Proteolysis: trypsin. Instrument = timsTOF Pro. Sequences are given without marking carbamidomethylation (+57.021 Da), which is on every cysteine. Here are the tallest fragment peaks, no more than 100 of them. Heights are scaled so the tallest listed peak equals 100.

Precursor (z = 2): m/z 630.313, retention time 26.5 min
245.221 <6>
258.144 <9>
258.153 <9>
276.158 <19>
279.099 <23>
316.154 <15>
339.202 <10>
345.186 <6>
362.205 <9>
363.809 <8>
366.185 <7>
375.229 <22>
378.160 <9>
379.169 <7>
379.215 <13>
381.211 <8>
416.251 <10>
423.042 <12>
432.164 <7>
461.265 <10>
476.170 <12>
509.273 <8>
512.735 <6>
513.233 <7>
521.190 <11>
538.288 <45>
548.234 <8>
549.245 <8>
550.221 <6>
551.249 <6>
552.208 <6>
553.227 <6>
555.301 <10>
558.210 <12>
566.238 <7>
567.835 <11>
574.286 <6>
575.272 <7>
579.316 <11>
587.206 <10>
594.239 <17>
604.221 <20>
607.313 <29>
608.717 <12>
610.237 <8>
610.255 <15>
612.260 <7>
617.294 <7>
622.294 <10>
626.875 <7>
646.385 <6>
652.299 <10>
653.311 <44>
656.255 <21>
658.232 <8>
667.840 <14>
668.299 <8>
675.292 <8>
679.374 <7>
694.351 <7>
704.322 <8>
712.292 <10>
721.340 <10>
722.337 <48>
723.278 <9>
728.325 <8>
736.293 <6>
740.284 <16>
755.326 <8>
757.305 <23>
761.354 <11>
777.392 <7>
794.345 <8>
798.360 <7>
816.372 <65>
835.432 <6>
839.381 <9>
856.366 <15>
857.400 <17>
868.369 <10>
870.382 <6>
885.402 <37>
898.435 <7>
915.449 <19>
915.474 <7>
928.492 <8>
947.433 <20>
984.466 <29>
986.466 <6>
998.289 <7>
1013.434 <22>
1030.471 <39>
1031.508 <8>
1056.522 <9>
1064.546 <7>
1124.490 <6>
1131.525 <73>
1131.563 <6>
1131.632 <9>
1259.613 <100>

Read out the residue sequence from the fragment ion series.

Since the precursor at m/z 630.313 has charge 2+, its neutral mass is 1258.611 Da.

Beginning at water plus a proton (19.018), read the y ions from the C-terminus:
y2 276.158: +257.140 = possibly E + K, or R + T
y3 375.229: +99.071 = V
y4 538.288: +163.059 = Y
y5 653.311: +115.023 = D
y6 816.372: +163.061 = Y
y7 915.449: +99.077 = V
y8 1030.471: +115.022 = D
y9 1131.525: +101.054 = T
From the last y ion to the intact peptide (MH+): 128.09 = K

Starting from a proton (1.007), the b series reads from the N-terminus:
b(n) 607.313: +606.306 = a gap (residues unknown)
b(n) 722.337: +115.024 = D
b(n) 885.402: +163.065 = Y
b(n) 984.466: +99.064 = V
From: last b ion; to: whole peptide (MH+ - H2O); difference: 257.14 = possibly E + K, or R + T

These steps get as far as KTDVYDYV[257.140 Da], leaving the gaps open.

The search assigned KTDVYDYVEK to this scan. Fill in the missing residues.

EK weighs 257.138, for the gap of 257.140.
The peptide's calculated mass is 1258.608 Da.

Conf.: 0.99
Identified fragments: 258.144 -> y_2-H2O | 276.158 -> y_2 | 375.229 -> y_3 | 538.288 -> y_4 | 579.316 -> a_5 | 607.313 -> b_5 | 653.311 -> y_5 | 704.322 -> b_6-H2O | 722.337 -> b_6 | 798.360 -> y_6-H2O | 816.372 -> y_6 | 868.369 -> b_7-NH3 | 885.402 -> b_7 | 898.435 -> y_7-NH3 | 915.449 -> y_7 | 984.466 -> b_8 | 1013.434 -> y_8-NH3 | 1030.471 -> y_8 | 1131.525 -> y_9 | 1259.613 -> prec